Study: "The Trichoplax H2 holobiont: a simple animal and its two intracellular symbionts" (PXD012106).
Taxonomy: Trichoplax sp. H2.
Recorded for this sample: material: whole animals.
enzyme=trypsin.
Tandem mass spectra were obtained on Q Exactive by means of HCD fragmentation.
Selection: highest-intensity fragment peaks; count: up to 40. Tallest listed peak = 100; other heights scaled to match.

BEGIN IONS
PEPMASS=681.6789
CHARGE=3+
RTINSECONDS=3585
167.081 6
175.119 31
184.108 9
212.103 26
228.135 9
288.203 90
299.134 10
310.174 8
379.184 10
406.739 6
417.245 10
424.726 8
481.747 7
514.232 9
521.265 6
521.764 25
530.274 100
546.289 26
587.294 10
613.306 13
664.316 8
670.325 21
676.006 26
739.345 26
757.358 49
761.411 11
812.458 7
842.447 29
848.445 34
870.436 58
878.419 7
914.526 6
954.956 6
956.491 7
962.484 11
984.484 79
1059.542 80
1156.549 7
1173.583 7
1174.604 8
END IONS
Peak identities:
y1 +R 175.119
y2 +I 288.203
y3 +E 417.245
y4 +E 546.289
y6 +SK 761.411
y7 +S 848.445
y7^2 424.726
y8 +N 962.484
y8^2 481.747
y9 +P 1059.542
y9^2 530.274
y10 +N 1173.583
y10^2 587.294
b4 514.232
b5 +V 613.306
b6 +G 670.325
b7 +S 757.358
b7^2 379.184
b8 +I 870.436
b9 +N 984.484
b16^2 878.419
y9-18^2 521.265
y9-17^2 521.764
y10-17 1156.549
b7-18 739.345
a8 842.447
a9 956.491
parent-17^3 676.006
NP-28 internal 184.108
NP internal 212.103
IN internal 228.135
PNS internal 299.134
Peptide call: NRNEVGSINPNSSKEEIR
P(correct): 99%
Could also be: none
Modifications: none | Molecular formula: C82H139N29O32 | Theoretical neutral mass: 2042.0141 Da | Mass error: +0.4 ppm | Bond coverage: 13 of 17 | Source protein: SH3 domain-containing protein (TRIADDRAFT_59503, B3S5L2) | Stretches of unproven order: N1-E4, S13-K14